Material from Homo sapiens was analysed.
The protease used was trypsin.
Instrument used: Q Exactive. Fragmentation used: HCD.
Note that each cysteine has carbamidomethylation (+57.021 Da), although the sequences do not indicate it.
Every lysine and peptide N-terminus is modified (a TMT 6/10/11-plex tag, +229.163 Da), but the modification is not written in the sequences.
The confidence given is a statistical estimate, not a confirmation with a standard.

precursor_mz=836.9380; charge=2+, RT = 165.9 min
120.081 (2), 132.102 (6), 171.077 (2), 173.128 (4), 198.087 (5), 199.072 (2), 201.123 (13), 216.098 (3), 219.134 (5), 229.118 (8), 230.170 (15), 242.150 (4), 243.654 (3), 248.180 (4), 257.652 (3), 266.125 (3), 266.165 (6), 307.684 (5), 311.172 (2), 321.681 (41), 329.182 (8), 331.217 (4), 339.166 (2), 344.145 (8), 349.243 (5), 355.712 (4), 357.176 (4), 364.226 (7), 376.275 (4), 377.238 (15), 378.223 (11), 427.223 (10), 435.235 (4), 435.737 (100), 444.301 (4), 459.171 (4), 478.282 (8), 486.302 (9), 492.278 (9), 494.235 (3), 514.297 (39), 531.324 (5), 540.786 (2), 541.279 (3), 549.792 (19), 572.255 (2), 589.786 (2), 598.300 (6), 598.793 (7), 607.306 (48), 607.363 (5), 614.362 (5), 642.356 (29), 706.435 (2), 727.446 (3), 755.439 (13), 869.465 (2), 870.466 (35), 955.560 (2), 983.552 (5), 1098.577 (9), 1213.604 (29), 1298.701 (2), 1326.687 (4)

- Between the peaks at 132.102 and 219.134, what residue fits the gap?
  The peaks are 87.032 apart, matching serine (S) with residue mass 87.032.

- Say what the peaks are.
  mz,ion
132.102,y1+ +I
219.134,y2+ +S
377.238,b1+ +F
514.297,b2+ +H
642.356,b3+ +Q
755.439,b4+ +L
870.466,b5+ +D
983.552,b6+ +I
492.278,b6++
1098.577,b7+ +D
549.792,b7++
1213.604,b8+ +D
607.306,b8++
1326.687,b9+ +L
201.123,y2-H2O+
329.182,y3-H2O+
540.786,b7-H2O++
541.279,b7-NH3++
598.300,b8-H2O++
598.793,b8-NH3++
349.243,a1+
486.302,a2+
614.362,a3+
727.446,a4+
955.560,a6+
1298.701,a9+
198.087,internal QS-H2O
216.098,internal QS
229.118,internal LD
242.150,internal QL
266.125,internal HQ
344.145,internal DID
357.176,internal QLD
459.171,internal DIDD
494.235,internal HQLD
120.081,immonium F
230.170,whole tag

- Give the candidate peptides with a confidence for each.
  * FHQLDIDDLQSI 0.99

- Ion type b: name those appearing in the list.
  b1, b2, b3, b4, b5, b6, b7, b8 and b9.

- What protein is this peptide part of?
  Carbonyl reductase [NADPH] 1 (CBR1, P16152), residues 59 to 70 (other genes whose proteins hold it: 1).

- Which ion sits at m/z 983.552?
  The peak at m/z 983.552 is assigned to b6+, which represents the first 6 residues (FHQLDI), charge 1+.